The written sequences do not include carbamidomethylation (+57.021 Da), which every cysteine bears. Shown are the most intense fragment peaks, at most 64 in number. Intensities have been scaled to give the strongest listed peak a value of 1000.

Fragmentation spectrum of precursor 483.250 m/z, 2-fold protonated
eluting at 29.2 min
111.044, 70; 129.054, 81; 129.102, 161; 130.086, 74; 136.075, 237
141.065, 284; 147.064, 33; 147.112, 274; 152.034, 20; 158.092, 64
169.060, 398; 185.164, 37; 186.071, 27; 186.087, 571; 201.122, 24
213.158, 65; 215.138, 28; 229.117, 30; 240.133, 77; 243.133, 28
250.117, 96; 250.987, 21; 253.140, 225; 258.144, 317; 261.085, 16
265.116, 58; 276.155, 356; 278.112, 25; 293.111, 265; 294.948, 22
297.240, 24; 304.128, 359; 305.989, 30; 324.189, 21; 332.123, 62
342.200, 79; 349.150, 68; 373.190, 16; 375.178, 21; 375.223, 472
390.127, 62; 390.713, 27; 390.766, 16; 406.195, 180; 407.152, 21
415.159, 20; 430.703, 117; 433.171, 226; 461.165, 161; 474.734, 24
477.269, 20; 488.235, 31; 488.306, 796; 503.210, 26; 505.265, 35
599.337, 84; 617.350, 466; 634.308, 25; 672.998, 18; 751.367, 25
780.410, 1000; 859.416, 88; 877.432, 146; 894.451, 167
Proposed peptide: ANYEIVEK
Posterior probability: 99%
Elemental formula: C43H68N10O15 | Calculated mass: 964.4866 Da | Explained intensity: 78% | Backbone bonds with an ion: 7 of 7 | Source protein: Lysophospholipase D GDPD1 (GDPD1, Q8N9F7) | Precursor neutral mass: 964.485 Da | Order not fixed by the main ion series: none
Explained peaks:
  147.112 y(1)
  276.155 y(2)
  375.223 y(3)
  488.306 y(4)
  617.350 y(5)
  780.410 y(6)
  390.713 y(6)++
  894.451 y(7)
  186.087 b(2)
  349.150 b(3)
  129.102 y(1)-H2O
  130.086 y(1)-NH3
  258.144 y(2)-H2O
  599.337 y(5)-H2O
  877.432 y(7)-NH3
  169.060 b(2)-NH3
  332.123 b(3)-NH3
  461.165 b(4)-NH3
  158.092 a(2)
  474.734 precursor-NH3++
  185.164 int. IV-CO
  201.122 int. VE-CO
  213.158 int. IV
  215.138 int. EI-CO
  229.117 int. VE
  243.133 int. EI
  250.117 int. NY-CO
  265.116 int. YE-CO
  278.112 int. NY
  293.111 int. YE
  324.189 int. EIV-H2O
  342.200 int. EIV
  406.195 int. YEI
  407.152 int. NYE
  505.265 int. YEIV
  136.075 Imm-Y

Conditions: Species of origin: Homo sapiens. Fragmentation was done with HCD.